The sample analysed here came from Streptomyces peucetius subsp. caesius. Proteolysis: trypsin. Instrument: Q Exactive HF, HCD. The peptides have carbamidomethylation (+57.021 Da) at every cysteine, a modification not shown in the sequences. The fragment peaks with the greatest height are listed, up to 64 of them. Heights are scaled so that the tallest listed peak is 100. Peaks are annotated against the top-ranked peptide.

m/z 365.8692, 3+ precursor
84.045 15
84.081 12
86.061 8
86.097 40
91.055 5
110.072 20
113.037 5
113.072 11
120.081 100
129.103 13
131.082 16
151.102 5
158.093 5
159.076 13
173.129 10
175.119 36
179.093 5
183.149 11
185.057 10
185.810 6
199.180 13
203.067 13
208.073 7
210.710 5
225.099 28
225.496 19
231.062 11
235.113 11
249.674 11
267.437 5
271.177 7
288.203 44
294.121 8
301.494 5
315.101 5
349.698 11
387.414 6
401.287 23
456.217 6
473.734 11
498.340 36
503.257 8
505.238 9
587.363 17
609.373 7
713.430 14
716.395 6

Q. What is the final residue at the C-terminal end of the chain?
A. It is arginine (R).

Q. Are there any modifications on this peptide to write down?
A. No modifications to list.

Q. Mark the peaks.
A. 84.045 (imm Q-17), 86.097 (imm L/I), 110.072 (imm H), 131.082 (a2), 158.093 (y1-17), 159.076 (b2), 175.119 (y1), 249.674 (y4(2+)), 271.177 (y2-17), 288.203 (y2), 401.287 (y3), 498.340 (y4), 609.373 (y5-17), 713.430 (y6)

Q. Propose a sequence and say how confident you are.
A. {"GTSHSQPIIR": 0.99}